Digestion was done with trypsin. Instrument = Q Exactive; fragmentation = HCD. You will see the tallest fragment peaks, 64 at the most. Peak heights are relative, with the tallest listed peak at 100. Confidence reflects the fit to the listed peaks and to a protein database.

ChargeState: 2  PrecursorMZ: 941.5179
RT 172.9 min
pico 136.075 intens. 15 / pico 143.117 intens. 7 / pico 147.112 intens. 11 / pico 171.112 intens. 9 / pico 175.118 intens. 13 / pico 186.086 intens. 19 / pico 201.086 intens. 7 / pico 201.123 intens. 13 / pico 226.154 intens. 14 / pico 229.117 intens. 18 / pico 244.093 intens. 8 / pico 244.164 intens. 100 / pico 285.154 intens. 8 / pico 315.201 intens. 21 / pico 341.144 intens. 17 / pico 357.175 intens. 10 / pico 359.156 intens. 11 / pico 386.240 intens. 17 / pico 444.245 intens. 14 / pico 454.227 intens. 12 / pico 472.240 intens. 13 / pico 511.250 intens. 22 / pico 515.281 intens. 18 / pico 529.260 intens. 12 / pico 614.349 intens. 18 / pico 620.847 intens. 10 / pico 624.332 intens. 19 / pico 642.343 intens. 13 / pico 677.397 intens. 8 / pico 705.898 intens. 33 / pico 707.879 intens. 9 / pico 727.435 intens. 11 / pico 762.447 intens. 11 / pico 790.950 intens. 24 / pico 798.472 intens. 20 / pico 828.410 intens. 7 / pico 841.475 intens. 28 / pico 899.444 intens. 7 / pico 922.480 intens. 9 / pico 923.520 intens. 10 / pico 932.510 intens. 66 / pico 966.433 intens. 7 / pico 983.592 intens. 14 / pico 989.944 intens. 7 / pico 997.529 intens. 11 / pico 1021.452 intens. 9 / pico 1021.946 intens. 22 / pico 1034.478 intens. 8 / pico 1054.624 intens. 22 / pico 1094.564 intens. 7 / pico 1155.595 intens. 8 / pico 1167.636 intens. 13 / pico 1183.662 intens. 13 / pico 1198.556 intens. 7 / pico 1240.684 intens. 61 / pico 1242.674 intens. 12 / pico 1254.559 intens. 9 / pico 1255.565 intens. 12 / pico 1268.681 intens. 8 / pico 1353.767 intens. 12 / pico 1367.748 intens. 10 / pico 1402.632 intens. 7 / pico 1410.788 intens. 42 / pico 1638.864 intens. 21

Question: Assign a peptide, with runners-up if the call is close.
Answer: EATGLGLGEAK[Carbamidomethyl]ALVEAAPK
Certainty: 90%

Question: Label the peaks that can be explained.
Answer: y1 147.112, y2 244.164, y3 315.201, y4 386.240, y5 515.281, y6 614.349, y7 727.435, y8 798.472, y9 983.592, y10 1054.624, y11 1183.662, y12 1240.684, y12^2+ 620.847, y13 1353.767, y14 1410.788, y14^2+ 705.898, y15^2+ 762.447, y16^2+ 790.950, y17^2+ 841.475, b2 201.086, b4 359.156, b5 472.240, b6 529.260, b7 642.343, b9 828.410, b10 899.444, b12 1155.595, b13 1268.681, b14 1367.748, b17 1638.864, y2-H2O 226.154, b4-H2O 341.144, b5-H2O 454.227, b6-H2O 511.250, b7-H2O 624.332, a5 444.245, prec-H2O^2+ 932.510, internal-GL-CO 143.117, internal-GL 171.112, internal-VE-CO 201.123, internal-VE 229.117, internal-GLGE 357.175

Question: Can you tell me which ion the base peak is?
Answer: m/z 244.164 represents y2, namely the last 2 residues (PK), charge 1+.

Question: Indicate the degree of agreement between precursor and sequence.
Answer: Referenced to the computed m/z of 941.5176, the error is +0.3 ppm.

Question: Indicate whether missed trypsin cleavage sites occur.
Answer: No site was missed.